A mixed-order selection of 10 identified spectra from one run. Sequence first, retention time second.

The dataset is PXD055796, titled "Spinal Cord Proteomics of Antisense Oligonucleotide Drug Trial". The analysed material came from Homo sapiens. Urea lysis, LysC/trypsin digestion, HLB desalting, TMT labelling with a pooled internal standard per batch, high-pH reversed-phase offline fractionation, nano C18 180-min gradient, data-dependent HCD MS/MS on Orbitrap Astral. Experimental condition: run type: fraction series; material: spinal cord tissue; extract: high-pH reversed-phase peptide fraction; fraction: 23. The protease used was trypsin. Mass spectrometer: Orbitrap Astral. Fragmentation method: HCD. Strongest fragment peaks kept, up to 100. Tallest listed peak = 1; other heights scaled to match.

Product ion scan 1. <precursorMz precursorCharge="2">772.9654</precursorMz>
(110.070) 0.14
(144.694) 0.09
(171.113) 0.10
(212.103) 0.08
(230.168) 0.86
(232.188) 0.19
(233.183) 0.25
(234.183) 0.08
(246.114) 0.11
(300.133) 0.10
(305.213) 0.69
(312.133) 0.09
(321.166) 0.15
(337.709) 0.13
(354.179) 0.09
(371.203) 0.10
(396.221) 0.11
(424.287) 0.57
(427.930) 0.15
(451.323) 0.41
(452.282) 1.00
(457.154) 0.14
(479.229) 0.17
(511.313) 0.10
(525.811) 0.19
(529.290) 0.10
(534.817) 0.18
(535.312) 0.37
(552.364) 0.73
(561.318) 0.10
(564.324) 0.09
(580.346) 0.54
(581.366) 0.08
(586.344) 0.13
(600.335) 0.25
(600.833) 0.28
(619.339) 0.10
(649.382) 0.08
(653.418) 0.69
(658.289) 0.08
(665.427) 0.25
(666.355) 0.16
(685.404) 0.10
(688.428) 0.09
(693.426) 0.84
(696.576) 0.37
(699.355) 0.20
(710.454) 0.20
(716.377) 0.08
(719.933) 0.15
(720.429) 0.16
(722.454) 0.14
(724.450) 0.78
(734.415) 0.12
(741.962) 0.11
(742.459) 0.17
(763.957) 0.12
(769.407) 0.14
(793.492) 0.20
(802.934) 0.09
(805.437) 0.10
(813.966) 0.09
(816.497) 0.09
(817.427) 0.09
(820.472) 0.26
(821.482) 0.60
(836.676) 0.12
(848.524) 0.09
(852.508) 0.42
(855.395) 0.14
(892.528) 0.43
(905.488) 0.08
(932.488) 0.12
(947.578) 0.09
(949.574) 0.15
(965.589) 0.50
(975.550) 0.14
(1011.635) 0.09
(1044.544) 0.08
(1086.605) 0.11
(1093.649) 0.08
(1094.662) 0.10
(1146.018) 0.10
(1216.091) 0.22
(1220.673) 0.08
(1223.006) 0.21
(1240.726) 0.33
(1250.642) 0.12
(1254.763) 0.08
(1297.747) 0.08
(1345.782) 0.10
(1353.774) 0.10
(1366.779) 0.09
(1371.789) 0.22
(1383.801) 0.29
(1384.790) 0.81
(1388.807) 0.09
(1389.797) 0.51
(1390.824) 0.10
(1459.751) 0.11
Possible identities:
  (tmtpro)-FQLQATTK(tmtpro), very high
Peak annotations:
ion	m/z
b1	452.282
b3	693.426
y4	724.450
y2	552.364
y3	653.418
tag ion	305.213
b4	821.482
a1	424.287
b2	580.346
y6	965.589
b5	892.528
y5	852.508
y1	451.323
a3	665.427
a4	793.492
b6-H2O	975.550
parent-H2O 2+	763.957
y7 isotope	1094.662
y6-H2O	947.578
y7	1093.649
RT (min): 5.9

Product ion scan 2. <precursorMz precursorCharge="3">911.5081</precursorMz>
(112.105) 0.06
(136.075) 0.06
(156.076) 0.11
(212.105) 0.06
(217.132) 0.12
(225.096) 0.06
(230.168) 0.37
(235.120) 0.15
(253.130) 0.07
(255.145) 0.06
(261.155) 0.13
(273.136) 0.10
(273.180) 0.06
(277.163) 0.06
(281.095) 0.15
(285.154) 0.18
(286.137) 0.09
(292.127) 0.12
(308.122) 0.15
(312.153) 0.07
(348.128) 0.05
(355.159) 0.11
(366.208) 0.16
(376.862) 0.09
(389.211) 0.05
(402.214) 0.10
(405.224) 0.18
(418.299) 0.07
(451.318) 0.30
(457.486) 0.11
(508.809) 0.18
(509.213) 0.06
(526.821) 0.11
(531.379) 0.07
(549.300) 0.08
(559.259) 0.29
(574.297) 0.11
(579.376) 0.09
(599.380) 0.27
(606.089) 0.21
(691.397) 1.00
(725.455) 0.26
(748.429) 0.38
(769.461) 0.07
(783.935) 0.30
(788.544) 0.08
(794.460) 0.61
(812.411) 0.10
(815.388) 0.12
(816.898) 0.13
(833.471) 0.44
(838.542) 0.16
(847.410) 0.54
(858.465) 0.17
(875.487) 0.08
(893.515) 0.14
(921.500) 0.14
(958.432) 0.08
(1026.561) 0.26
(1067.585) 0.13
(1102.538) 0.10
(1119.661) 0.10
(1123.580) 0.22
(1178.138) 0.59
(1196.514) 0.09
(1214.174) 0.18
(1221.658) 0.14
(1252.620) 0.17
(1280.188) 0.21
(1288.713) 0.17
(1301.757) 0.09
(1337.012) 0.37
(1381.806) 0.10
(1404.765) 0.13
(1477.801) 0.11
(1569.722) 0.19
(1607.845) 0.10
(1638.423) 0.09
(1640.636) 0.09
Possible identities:
  (tmtpro)-EK(tmtpro)WESLNAVTSNWQK(tmtpro), high
Peak annotations:
ion	m/z
b6 2+	691.397
b9 2+	833.471
b7 2+	748.429
b8 2+	783.935
y1	451.318
internal-NAV	285.154
y6	1067.585
b3 2+	526.821
b7-H2O	1477.801
b6	1381.806
y2	579.376
b10-NH3 2+	875.487
RT (min): 9.4

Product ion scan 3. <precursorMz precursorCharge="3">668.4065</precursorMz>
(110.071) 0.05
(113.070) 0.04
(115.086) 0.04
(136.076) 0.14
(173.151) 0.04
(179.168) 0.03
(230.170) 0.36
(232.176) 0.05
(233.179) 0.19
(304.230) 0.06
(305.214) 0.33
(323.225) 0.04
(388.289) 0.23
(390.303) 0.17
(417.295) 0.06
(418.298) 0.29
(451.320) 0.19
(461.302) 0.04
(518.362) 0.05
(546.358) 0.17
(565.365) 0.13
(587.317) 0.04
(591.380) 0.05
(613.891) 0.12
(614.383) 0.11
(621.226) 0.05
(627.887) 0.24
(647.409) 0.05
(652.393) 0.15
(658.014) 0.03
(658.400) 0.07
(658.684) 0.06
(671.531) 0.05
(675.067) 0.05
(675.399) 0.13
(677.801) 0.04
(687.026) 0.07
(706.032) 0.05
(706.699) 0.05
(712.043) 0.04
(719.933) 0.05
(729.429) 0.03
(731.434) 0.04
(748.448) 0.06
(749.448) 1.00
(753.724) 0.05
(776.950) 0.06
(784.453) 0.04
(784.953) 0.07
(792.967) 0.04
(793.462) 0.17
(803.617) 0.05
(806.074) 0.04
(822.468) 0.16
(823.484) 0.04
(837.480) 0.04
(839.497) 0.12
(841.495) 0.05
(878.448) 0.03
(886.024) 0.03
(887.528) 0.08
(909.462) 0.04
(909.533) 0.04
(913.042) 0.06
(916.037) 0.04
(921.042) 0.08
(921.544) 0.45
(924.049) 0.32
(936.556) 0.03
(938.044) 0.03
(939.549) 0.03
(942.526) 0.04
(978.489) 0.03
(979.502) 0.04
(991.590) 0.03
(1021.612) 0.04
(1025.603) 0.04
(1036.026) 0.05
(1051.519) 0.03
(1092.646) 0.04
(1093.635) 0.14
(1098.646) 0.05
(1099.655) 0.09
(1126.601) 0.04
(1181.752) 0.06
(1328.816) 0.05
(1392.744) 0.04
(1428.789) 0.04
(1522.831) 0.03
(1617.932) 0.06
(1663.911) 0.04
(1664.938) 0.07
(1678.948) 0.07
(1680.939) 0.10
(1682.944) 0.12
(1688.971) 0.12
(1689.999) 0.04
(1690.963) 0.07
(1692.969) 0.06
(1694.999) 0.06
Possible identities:
  (tmtpro)-IQEFK(tmtpro)PSNK(tmtpro), very high
Peak annotations:
ion	m/z
y4	749.448
tag ion	305.214
b1	418.298
b5 2+	627.887
y1	451.320
y8 2+	793.462
a1	390.303
b2	546.358
b4	822.468
y3	652.393
b3	675.399
y2	565.365
y8-NH3 2+	784.953
b8 2+	776.950
y5	1181.752
y6	1328.816
a3	647.409
b7 2+	719.933
a2	518.362
y5 2+	591.380
internal-QEFK(tmtpro)	837.480
y4-H2O	731.434
y8-H2O 2+	784.453
y7 2+	729.429
RT (min): 4.9

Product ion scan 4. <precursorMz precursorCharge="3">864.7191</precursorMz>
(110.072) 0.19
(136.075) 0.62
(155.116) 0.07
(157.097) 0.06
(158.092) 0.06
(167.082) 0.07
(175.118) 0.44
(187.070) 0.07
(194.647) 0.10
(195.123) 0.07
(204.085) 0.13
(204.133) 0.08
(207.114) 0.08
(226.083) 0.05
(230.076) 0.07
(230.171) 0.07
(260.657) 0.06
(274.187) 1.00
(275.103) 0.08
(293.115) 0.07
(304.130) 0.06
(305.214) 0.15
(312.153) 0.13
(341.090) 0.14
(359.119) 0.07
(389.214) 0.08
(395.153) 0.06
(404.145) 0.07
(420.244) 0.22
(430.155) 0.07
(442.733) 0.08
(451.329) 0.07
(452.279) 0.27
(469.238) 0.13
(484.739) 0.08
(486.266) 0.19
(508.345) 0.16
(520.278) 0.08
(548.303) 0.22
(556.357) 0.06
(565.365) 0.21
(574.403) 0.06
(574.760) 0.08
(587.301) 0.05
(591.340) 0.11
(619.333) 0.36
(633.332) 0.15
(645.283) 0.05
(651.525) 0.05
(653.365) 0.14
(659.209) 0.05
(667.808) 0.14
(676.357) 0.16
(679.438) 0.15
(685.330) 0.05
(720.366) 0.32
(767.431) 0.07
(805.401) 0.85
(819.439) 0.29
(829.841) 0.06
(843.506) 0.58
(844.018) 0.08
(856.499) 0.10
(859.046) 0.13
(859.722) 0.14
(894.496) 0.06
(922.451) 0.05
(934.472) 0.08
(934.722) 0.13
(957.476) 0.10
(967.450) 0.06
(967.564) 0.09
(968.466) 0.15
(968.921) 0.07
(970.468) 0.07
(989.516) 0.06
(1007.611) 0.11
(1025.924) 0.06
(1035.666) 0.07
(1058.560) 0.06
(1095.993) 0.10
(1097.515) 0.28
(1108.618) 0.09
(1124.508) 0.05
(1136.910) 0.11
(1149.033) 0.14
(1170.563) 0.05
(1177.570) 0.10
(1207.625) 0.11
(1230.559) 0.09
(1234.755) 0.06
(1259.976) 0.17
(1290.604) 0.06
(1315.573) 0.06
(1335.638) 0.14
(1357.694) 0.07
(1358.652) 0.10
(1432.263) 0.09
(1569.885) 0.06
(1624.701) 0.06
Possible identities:
  (tmtpro)-DQAGEYEC(cam)SAENDVSFPDVR, very high
Peak annotations:
ion	m/z
y2	274.187
b5	805.401
Y immonium	136.075
y1	175.118
b3	619.333
y6	720.366
y7	819.439
b7	1097.515
b1	420.244
b2	548.303
y4	486.266
b4	676.357
y5	633.332
b6	968.466
tag ion	305.214
y12	1335.638
internal-PDV	312.153
y4-NH3	469.238
parent-NH3 3+	859.046
a3	591.340
y10	1177.570
y11-H2O	1230.559
internal-EY-H2O	275.103
y8	934.472
y3	389.214
internal-ND	230.076
internal-GE	187.070
internal-EY	293.115
internal-AEND	430.155
internal-END	359.119
y1-NH3	158.092
y14	1624.701
RT (min): 6.9

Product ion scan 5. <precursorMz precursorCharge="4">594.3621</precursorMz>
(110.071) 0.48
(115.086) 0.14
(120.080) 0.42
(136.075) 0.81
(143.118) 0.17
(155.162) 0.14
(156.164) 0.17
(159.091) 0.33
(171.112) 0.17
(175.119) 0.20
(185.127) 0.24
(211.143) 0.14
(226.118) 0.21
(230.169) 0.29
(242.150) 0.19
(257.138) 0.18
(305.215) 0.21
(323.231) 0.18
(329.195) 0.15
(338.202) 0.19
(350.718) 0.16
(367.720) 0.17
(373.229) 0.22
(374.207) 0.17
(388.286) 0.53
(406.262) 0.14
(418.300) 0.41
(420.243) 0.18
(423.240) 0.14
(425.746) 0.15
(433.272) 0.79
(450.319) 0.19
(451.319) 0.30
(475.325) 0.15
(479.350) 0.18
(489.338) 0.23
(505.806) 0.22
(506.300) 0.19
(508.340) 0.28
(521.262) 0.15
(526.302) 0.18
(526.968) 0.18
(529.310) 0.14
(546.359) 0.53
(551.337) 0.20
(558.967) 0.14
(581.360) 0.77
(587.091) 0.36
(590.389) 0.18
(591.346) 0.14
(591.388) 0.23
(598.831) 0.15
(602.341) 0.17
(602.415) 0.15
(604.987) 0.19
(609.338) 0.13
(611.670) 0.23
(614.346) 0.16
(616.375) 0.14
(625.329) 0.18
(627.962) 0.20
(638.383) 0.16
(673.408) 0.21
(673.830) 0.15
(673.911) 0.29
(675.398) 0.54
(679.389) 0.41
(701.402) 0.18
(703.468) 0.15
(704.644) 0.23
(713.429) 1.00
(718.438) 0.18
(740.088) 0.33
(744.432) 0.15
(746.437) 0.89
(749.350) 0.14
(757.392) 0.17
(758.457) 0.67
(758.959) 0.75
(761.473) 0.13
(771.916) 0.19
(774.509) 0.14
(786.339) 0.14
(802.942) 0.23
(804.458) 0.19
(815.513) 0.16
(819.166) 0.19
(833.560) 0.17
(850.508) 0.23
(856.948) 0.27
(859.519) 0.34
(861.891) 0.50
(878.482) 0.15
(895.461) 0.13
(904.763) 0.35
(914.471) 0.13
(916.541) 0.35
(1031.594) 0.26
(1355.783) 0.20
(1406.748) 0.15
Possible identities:
  (tmtpro)-QLEALGLAEK(tmtpro)PQLVTR, very high
Peak annotations:
ion	m/z
y6	713.429
b4	746.437
b1	433.272
y11 2+ isotope	758.959
y11 2+	758.457
b3	675.398
b2	546.359
b6	916.541
b5	859.519
y9 2+ isotope	673.911
y9 2+	673.408
tag ion	305.215
y1	175.119
internal-ALG	242.150
a4	718.438
y5	616.375
RT (min): 9.7

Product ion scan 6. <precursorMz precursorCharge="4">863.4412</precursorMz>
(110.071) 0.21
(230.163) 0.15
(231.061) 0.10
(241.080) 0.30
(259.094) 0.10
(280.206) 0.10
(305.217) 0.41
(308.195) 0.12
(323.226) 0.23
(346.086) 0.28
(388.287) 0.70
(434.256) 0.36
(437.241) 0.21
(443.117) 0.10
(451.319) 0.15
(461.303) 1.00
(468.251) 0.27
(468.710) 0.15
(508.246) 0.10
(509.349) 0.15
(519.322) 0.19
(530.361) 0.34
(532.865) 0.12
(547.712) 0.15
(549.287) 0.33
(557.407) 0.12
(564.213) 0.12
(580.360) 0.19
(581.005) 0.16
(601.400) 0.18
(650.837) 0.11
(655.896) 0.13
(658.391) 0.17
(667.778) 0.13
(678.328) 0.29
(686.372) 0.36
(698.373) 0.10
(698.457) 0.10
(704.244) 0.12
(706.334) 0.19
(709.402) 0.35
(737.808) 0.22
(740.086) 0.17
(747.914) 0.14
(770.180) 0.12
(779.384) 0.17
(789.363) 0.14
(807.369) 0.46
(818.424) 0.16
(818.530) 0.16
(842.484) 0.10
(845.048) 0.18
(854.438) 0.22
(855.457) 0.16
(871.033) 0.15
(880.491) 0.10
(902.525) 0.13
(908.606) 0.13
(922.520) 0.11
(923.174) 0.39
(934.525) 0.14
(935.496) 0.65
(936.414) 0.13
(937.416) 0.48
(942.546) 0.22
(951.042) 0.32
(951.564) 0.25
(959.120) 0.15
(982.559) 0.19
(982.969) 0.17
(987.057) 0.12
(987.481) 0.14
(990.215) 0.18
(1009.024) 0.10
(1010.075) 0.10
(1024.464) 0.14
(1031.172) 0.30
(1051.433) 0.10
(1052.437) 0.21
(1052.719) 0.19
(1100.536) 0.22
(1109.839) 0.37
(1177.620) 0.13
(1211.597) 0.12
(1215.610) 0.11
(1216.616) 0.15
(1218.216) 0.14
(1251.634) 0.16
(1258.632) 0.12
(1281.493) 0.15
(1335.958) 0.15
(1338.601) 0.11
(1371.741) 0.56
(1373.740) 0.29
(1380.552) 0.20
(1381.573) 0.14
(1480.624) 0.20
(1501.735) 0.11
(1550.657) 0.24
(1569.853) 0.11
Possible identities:
  (tmtpro)-EDEEEDDDVVAPK(tmtpro)PPIEPEEEK(tmtpro), very high
Peak annotations:
ion	m/z
y5	935.496
y9	1371.741
b4	807.369
tag ion	305.217
y9 2+	686.372
b1	434.256
y3	709.402
b2	549.287
y11 2+	951.042
b3	678.328
internal-DDD	346.086
y5 2+	468.251
b11	1550.657
y11-NH3 2+	942.546
internal-PPIE	437.241
b9	1380.552
y2	580.360
internal-APK(tmtpro)	601.400
y1	451.319
b8	1281.493
b4-H2O	789.363
y7	1177.620
b5	936.414
y10 2+	902.525
b17 2+	1258.632
internal-PPI	308.195
b6	1051.433
RT (min): 7.5

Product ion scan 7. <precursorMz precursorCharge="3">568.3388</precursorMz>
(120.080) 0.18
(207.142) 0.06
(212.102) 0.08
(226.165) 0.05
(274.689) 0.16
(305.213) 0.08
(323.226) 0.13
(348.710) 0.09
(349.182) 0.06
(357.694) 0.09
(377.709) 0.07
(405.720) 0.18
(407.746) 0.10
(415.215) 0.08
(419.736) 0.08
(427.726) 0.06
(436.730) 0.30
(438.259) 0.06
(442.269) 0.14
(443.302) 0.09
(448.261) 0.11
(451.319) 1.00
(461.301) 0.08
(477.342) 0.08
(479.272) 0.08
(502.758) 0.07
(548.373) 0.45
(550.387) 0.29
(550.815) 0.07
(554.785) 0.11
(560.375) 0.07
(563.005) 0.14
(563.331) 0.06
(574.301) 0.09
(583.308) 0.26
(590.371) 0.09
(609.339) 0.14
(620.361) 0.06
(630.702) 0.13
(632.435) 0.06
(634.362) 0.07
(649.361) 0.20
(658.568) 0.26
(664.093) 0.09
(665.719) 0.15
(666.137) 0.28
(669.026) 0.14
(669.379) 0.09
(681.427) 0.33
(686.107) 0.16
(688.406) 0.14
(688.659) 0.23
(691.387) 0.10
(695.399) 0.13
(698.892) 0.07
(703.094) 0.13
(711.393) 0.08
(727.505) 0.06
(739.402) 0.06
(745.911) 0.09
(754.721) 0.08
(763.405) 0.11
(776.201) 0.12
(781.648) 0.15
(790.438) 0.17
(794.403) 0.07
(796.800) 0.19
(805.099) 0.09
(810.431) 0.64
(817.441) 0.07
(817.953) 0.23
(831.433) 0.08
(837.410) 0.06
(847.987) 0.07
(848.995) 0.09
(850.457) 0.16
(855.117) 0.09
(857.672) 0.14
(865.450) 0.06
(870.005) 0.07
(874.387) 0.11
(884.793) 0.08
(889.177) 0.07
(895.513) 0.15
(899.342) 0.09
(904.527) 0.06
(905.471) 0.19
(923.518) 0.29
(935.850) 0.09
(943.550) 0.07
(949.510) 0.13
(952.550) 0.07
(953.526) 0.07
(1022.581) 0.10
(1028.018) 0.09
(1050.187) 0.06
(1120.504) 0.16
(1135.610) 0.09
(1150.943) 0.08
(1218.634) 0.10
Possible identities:
  (tmtpro)-YDLGGLVMVK(tmtpro), very high
Peak annotations:
ion	m/z
y1	451.319
b5	810.431
y3	681.427
b6	923.518
y2	550.387
b2	583.308
a6	895.513
b7	1022.581
b8-H2O	1135.610
tag ion	305.213
y1 2+	226.165
RT (min): 11.9

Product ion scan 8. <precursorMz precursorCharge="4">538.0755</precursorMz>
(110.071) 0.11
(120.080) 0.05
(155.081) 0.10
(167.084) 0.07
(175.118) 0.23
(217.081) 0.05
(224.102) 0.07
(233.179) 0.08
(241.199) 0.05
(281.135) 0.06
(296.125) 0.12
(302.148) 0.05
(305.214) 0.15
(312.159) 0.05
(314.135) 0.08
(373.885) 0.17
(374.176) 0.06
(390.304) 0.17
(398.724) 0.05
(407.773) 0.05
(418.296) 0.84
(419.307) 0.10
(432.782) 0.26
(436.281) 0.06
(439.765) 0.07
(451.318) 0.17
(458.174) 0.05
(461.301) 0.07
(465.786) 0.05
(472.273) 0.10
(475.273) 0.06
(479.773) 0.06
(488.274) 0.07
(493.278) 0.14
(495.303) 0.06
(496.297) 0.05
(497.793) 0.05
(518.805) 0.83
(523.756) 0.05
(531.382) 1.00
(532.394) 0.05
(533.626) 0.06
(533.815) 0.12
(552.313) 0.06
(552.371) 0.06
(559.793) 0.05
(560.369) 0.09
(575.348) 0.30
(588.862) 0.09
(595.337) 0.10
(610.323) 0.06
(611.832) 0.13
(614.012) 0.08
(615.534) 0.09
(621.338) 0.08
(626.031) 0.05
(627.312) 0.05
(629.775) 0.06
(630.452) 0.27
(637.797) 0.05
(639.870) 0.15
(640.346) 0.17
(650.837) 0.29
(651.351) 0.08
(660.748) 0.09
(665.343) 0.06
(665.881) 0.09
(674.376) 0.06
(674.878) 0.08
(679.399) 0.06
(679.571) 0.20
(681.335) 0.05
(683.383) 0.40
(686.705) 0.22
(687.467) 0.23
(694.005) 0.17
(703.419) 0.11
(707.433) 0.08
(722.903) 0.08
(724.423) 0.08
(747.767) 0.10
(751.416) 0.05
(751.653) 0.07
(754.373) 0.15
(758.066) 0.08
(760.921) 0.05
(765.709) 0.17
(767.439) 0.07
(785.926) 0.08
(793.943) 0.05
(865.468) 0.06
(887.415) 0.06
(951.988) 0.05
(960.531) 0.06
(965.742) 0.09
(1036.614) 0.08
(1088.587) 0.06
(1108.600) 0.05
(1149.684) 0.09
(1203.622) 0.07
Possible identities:
  (tmtpro)-ILVGPSEIGDASK(tmtpro)VR, very high
Peak annotations:
ion	m/z
b2	531.382
b1	418.296
y7 2+	518.805
y10 2+	683.383
y8 2+	575.348
b3	630.452
y5 2+	432.782
y1	175.118
b4	687.467
a1	390.304
y9 2+	639.870
tag ion	305.214
internal-PSE-H2O	296.125
parent-NH3 4+	533.815
internal-GP	155.081
y8	1149.684
y10-NH3 2+	674.878
internal-PSE	314.135
y7	1036.614
y11-H2O 2+	722.903
y11 3+	488.274
y10-H2O 2+	674.376
y12-H2O 2+	751.416
internal-SE	217.081
RT (min): 7.9

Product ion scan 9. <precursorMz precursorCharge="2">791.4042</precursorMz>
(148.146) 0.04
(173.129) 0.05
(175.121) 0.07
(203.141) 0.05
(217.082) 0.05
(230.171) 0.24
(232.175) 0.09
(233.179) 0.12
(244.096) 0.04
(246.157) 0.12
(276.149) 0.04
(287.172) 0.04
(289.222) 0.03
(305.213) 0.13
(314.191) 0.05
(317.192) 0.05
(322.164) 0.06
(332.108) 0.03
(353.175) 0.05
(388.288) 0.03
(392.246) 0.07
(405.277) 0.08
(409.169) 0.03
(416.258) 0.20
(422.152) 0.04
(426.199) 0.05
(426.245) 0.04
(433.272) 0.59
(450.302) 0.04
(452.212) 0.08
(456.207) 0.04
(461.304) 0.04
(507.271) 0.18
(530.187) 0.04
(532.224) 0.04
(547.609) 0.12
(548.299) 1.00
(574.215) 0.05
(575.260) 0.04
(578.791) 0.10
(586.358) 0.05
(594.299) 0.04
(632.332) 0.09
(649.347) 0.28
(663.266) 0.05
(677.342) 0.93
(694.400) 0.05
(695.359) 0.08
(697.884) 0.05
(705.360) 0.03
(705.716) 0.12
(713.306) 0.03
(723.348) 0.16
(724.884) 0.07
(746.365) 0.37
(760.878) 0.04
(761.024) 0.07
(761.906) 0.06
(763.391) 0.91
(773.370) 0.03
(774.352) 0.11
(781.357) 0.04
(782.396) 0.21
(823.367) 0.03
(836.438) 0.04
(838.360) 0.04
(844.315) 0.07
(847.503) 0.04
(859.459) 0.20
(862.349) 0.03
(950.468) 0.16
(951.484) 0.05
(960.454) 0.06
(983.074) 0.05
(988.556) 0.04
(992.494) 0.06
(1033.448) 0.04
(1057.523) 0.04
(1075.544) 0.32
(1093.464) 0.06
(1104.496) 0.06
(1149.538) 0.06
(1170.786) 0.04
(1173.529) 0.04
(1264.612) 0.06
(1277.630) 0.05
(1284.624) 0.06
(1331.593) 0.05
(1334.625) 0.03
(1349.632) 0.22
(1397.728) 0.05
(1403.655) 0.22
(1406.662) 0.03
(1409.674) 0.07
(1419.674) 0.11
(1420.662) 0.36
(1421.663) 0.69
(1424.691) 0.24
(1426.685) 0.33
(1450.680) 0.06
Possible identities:
  (tmtpro)-SDSELNSEVAAR, very high
Peak annotations:
ion	m/z
y7	746.365
y10	1075.544
parent-H2O 2+	782.396
y4	416.258
y8	859.459
b2	507.271
b6	950.468
b4	723.348
tag ion	305.213
y2	246.157
y6	632.332
b1	392.246
y1	175.121
b8-NH3	1149.538
y3	317.192
y11-NH3	1173.529
b5	836.438
y10-H2O	1057.523
b3	594.299
RT (min): 2.2

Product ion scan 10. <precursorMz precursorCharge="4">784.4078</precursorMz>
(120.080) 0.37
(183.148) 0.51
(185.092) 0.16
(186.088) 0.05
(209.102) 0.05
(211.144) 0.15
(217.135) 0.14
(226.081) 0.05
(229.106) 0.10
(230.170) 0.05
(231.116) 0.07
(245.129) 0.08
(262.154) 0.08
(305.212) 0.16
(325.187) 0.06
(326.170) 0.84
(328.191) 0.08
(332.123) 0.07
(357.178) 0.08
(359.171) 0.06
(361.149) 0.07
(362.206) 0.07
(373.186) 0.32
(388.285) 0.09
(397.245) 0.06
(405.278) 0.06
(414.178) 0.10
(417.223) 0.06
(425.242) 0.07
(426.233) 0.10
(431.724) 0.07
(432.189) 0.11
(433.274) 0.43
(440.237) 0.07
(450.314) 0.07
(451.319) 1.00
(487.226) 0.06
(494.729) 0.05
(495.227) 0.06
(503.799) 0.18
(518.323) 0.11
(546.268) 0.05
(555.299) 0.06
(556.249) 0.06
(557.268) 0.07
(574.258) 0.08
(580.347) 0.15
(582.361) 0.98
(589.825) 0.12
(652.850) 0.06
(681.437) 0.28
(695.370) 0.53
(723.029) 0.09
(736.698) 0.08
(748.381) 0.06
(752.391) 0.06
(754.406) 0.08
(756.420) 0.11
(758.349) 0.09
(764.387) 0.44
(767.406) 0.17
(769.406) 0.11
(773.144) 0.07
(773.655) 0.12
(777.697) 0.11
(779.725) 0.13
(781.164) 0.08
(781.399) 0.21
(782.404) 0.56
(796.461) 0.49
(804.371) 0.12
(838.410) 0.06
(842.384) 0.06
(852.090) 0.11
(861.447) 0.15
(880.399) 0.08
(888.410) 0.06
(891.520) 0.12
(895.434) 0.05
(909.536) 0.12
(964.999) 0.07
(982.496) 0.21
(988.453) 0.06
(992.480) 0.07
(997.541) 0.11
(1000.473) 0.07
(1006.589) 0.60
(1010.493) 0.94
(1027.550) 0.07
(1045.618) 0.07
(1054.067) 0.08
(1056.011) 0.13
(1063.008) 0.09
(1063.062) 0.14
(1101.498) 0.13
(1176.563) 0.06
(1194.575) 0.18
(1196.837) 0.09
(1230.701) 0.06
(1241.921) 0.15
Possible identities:
  (tmtpro)-QFDSPMPSPFQGGSFTLPLDVMK(tmtpro), very high
Peak annotations:
ion	m/z
y1	451.319
y2	582.361
b6	1010.493
internal-PLD	326.170
y6	1006.589
b4	782.404
b3	695.370
internal-LP-CO	183.148
y4	796.461
b4-H2O	764.387
b1	433.274
F immonium	120.080
internal-PFQ	373.186
y3	681.437
a6	982.496
b8	1194.575
y6 2+	503.799
internal-SP	185.092
tag ion	305.212
internal-LP	211.144
b5-H2O	861.447
b2	580.347
y17 2+	1063.062
internal-PF-CO	217.135
y5-H2O	891.520
y5	909.536
y11 2+	756.420
a4	754.406
y17-H2O 2+	1054.067
internal-PFQGGS	574.258
internal-PF	245.129
internal-FTL	362.206
internal-PLDV	425.242
internal-PSPFQ	557.268
internal-VM	231.116
b6-H2O	992.480
b8-H2O	1176.563
a1	405.278
internal-PFQGG	487.226
internal-QG	186.088
RT (min): 15.8